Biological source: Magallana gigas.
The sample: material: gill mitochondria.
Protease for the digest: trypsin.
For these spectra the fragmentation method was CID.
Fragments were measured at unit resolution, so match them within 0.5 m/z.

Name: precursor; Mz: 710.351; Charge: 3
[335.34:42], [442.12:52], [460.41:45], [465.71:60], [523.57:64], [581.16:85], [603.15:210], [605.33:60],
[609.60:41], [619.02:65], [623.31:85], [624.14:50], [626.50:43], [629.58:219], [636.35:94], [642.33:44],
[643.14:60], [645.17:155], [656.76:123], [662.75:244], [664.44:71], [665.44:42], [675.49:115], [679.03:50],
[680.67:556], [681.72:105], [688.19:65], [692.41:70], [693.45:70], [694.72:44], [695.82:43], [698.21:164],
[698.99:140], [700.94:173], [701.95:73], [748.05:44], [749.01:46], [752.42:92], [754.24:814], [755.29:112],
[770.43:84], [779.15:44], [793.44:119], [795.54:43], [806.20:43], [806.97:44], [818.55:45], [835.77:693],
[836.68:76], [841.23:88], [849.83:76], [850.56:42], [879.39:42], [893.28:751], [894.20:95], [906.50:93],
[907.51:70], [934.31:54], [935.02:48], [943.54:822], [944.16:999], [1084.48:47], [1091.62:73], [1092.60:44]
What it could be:
- SGVTDYFAQDDIHALHLAR	0.99
Mods: none
Matched intensity: 52%
Cleavages seen: 10 of 18
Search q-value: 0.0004
Interpreted peaks:
[335.34:42] ?, [442.12:52] ?, [460.41:45] b5, [465.71:60] ?, [523.57:64] y9(2+), [581.16:85] y10(2+), [603.15:210] ?, [605.33:60] b6-H2O,
[609.60:41] y5, [619.02:65] ?, [623.31:85] b6, [624.14:50] ?, [626.50:43] ?, [629.58:219] y16(3+), [636.35:94] ?, [642.33:44] ?,
[643.14:60] ?, [645.17:155] y11(2+), [656.76:123] ?, [662.75:244] y17(3+), [664.44:71] ?, [665.44:42] ?, [675.49:115] ?, [679.03:50] ?,
[680.67:556] y12(2+) or y6, [681.72:105] ?, [688.19:65] ?, [692.41:70] ?, [693.45:70] ?, [694.72:44] ?, [695.82:43] ?, [698.21:164] ?,
[698.99:140] ?, [700.94:173] ?, [701.95:73] ?, [748.05:44] ?, [749.01:46] ?, [752.42:92] ?, [754.24:814] y13(2+), [755.29:112] ?,
[770.43:84] b7, [779.15:44] ?, [793.44:119] ?, [795.54:43] ?, [806.20:43] ?, [806.97:44] ?, [818.55:45] ?, [835.77:693] y14(2+),
[836.68:76] ?, [841.23:88] b8, [849.83:76] ?, [850.56:42] ?, [879.39:42] ?, [893.28:751] y15(2+), [894.20:95] ?, [906.50:93] ?,
[907.51:70] ?, [934.31:54] ?, [935.02:48] ?, [943.54:822] y16(2+), [944.16:999] ?, [1084.48:47] b10, [1091.62:73] ?, [1092.60:44] ?